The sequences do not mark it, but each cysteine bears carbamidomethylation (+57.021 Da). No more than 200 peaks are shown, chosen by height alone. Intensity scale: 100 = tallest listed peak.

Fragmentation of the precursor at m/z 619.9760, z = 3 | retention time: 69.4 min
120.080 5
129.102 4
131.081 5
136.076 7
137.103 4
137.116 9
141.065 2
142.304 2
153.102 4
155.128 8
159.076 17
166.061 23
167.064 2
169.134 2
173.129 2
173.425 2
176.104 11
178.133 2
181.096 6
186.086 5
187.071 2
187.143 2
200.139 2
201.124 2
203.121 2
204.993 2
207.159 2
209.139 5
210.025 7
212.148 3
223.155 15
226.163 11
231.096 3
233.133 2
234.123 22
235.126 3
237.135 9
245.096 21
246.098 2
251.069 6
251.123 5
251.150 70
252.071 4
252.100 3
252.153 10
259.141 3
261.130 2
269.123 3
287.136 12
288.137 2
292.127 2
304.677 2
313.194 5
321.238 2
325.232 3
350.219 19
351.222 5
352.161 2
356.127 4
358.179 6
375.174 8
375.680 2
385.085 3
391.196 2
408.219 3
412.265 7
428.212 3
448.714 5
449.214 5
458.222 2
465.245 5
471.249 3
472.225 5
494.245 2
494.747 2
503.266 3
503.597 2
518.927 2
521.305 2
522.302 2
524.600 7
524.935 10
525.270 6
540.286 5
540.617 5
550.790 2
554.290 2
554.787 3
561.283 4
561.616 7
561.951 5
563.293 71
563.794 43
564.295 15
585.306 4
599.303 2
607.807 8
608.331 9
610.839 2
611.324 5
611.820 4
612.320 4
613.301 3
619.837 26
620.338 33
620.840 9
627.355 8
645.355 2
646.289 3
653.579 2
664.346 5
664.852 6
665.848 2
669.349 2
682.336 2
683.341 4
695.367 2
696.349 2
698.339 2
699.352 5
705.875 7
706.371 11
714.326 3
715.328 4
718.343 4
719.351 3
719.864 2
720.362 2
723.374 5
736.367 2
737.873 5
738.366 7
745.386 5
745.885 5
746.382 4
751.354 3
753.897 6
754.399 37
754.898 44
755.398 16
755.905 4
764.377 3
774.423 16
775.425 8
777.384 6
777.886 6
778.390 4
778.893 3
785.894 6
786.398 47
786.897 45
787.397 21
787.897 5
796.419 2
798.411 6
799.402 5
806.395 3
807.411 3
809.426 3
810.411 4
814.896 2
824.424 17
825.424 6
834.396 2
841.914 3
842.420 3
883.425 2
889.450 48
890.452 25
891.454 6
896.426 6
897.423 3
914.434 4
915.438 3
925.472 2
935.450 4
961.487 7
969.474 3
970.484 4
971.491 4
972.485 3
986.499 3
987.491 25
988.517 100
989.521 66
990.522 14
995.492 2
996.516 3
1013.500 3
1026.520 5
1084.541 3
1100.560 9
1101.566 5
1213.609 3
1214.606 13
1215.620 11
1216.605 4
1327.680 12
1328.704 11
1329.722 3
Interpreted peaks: 155.13 -> y1 +K(+8); 212.15 -> y2 +G; 313.19 -> y3 +T; 304.68 -> y5^2 +R(+10)E; 723.37 -> y6 +D; 824.42 -> y7 +T; 987.49 -> y8 +Y; 494.25 -> y8^2; 1100.56 -> y9 +L; 550.79 -> y9^2; 1214.61 -> y10 +N; 607.81 -> y10^2; 1327.68 -> y11 +I; 664.35 -> y11^2; 737.87 -> y12^2 +M(ox); 786.40 -> y13^2 +P; 524.60 -> y13^3; 159.08 -> b2 +TG; 287.14 -> b3 +Q; 137.12 -> y1-H2O; 806.40 -> y7-H2O; 969.47 -> y8-H2O; 599.30 -> y10-NH3^2; 705.88 -> y12-CH4SO^2; 754.40 -> y13-CH4SO^2; 777.38 -> y13-H2O^2; 841.91 -> y14-NH3^2; 141.07 -> b2-H2O; 269.12 -> b3-H2O; 814.90 -> b14-H2O^2; 131.08 -> a2; 259.14 -> a3; 358.18 -> int(PM(ox)I); 391.20 -> int(NLY); 472.23 -> int(PM(ox)IN); 585.31 -> int(PM(ox)INL); 136.08 -> imm(Y); 288.14 -> b3 isotope; 494.75 -> y8^2 isotope; 524.94 -> y13^3 isotope; 525.27 -> y13^3 2nd isotope; 664.85 -> y11^2 isotope; 706.37 -> y12-CH4SO^2 isotope; 754.90 -> y13-CH4SO^2 isotope; 755.40 -> y13-CH4SO^2 2nd isotope; 755.91 -> y13-CH4SO^2 3rd isotope; 777.89 -> y13-H2O^2 isotope; 778.39 -> y13-H2O^2 2nd isotope; 778.89 -> y13-H2O^2 3rd isotope; 786.90 -> y13^2 isotope; 787.40 -> y13^2 2nd isotope; 787.90 -> y13^2 3rd isotope; 825.42 -> y7 isotope; 842.42 -> y14-NH3^2 isotope; 1101.57 -> y9 isotope; 1215.62 -> y10 isotope
Putative peptide: TGQPM(ox)INLYTDR(+10)ETGK(+8)
Certainty: secure
Share of listed intensity explained: 32%
Cleavages seen: 13 of 15
Source protein: RNA-binding protein FUS (FUS, P35637)
Neutral mass: 1856.906 Da
Order not shown by the fragments: T1-G2, R12-E13

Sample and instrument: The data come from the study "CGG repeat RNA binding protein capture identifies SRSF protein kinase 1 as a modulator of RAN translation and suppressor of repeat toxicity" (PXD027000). The sample was obtained from Homo sapiens. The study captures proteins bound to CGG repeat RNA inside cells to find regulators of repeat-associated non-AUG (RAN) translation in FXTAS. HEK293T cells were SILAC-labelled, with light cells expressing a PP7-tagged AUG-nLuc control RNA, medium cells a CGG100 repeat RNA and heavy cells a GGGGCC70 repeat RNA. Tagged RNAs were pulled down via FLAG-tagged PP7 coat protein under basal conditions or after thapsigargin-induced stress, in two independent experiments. Sample conditions: strain: HEK293T; material: cells; extract: FLAG pull-down of PP7-tagged RNA. Protein cleavage by trypsin. MS instrument: Orbitrap Fusion | fragmentation: HCD.